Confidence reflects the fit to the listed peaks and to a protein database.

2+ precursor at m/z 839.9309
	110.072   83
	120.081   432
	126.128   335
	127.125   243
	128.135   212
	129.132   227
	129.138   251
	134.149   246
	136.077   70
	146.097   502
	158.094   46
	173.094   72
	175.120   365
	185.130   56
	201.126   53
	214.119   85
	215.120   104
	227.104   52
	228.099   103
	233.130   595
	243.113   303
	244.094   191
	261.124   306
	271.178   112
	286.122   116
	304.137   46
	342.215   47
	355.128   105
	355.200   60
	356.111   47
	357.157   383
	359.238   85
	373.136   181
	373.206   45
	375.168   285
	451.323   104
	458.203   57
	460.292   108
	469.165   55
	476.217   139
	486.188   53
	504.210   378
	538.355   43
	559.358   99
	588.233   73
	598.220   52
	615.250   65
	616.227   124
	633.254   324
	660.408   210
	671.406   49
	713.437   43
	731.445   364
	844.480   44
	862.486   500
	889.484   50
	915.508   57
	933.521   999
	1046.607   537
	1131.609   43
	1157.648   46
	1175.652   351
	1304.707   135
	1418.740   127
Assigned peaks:
mz,ion
175.120,y1 +R
359.238,y3 +AL
460.292,y4 +T
559.358,y5 +V
660.408,y6 +T
731.445,y7 +A
862.486,y8 +M
933.521,y9 +A
1046.607,y10 +I
1175.652,y11 +E
1418.740,y13 +NE
261.124,b2 +[Delta:H(2)C(2)]-FS
375.168,b3 +N
504.210,b4 +E
633.254,b5 +E
158.094,y1-NH3
271.178,y2-NH3
342.215,y3-NH3
713.437,y7-H2O
844.480,y8-H2O
915.508,y9-H2O
1157.648,y11-H2O
243.113,b2-H2O
357.157,b3-H2O
615.250,b5-H2O
616.227,b5-NH3
146.097,a1
233.130,a2
476.217,a4
173.094,internal-AT
185.130,internal-IA
201.126,internal-TV
244.094,internal-NE
355.128,internal-NEE-H2O
373.136,internal-NEE
120.081,imm(F)
Proposed sequence: [Delta:H(2)C(2)]-FSNEEIAMATVTALR (0.85); other (0.15)
Modifications: an acetaldehyde adduct on the N-terminus
Theoretical neutral mass: 1677.8396 Da
Precursor error: +4.5 ppm
Share of listed intensity explained: 74%
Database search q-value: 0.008
Precursor neutral mass: 1677.847 Da
Order not fixed by the main ion series: F1-S2, A13-L14

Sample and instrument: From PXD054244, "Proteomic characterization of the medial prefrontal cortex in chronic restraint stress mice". The sample originates from Mus musculus. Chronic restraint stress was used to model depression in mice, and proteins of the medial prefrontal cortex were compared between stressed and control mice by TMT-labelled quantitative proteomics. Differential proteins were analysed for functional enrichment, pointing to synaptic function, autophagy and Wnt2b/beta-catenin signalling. Recorded for this sample: material: medial prefrontal cortex. Proteolytic enzyme: trypsin. Acquisition was done on Orbitrap Fusion Lumos.